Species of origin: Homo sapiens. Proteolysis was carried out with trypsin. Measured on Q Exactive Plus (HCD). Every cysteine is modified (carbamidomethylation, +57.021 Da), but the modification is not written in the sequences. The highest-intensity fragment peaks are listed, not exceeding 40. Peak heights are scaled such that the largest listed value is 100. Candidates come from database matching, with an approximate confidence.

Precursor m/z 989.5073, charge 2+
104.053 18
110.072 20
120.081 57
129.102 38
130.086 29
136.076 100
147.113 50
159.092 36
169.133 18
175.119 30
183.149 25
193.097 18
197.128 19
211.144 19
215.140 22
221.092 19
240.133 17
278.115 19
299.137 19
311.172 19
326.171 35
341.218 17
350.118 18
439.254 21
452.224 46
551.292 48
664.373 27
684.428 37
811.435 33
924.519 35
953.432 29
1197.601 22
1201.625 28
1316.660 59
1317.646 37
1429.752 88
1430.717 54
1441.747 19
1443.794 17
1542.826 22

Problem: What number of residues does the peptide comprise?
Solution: A total of 18 residues.

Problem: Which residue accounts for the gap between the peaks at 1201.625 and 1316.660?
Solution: The distance between the peaks is 115.035, which fits the residue mass of aspartate (D), 115.027.

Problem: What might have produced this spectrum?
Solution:
- GYGSAILDNYLFIVGGYR 99%

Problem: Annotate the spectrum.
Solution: 120.081 [imm. F] | 136.076 [imm. Y] | 175.119 [y1] | 193.097 [a2] | 221.092 [b2] | 278.115 [b3] | 452.224 [y4] | 551.292 [y5] | 664.373 [y6] | 811.435 [y7] | 924.519 [y8] | 1201.625 [y10] | 1316.660 [y11] | 1429.752 [y12] | 1542.826 [y13]